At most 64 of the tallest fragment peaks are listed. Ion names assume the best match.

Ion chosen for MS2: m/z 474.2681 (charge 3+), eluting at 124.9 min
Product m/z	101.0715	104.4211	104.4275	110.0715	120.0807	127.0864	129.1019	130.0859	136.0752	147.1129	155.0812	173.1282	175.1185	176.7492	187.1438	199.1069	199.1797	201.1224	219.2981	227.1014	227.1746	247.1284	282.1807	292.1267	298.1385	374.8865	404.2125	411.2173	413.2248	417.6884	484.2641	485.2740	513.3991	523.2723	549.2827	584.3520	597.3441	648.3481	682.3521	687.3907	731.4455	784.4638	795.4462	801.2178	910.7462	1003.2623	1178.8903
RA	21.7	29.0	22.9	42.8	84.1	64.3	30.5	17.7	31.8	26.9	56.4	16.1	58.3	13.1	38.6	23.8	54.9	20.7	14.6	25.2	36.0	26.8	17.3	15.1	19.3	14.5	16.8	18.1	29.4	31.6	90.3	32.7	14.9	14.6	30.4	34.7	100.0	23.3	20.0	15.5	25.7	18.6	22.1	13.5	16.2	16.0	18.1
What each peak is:
ion	m/z
y1 +R	175.1185
y3 +TH	413.2248
y4 +A	484.2641
y5 +L	597.3441
b4	411.2173
internal PEA	298.1385
imm(Q)	101.0715
imm(H)	110.0715
Plausible peptides:
  LPEAAQTLLATHR: fairly confident, 90%
Mods: none
Formula: C62H105N19O19
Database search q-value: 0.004
Protein's organism: Bordetella bronchiseptica
Residues whose order the peaks leave open: L1-A4, A5-L8, T11-H12

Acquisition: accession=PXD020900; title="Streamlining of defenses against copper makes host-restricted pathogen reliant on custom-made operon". The sample originates from Bordetella bronchiseptica. Conditions of this sample: material: cells; medium: Stainer-Scholte medium. The proteins had been digested by trypsin. Spectrometer: Q Exactive.